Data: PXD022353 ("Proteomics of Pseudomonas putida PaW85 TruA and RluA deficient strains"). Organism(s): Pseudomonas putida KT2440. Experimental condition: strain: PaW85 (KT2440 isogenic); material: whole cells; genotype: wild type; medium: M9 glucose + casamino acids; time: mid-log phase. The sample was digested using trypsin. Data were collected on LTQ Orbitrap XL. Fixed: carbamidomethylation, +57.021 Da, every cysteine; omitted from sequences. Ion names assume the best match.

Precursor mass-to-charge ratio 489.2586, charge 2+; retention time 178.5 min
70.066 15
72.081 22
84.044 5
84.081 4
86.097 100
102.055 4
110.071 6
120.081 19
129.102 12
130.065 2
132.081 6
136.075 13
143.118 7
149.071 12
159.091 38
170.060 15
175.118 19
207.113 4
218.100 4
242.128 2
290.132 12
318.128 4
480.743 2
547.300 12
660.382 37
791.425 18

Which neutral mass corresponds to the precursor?
976.503 Da [(m/z − 1.00728) × 2].

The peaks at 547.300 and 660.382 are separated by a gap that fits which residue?
The distance between the peaks is 113.082, which fits the residue mass of leucine or isoleucine (L/I), 113.084.

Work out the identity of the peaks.
Q-NH3 immonium: 84.044
L/I immonium: 86.097
W immonium: 159.091
y1: 175.118
a2: 290.132
b2: 318.128
precursor-NH3++: 480.743
y4: 547.300
y5: 660.382
y6: 791.425

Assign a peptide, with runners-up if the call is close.
1) WMIQMLR (fairly high, 95%)

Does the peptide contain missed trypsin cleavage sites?
Zero.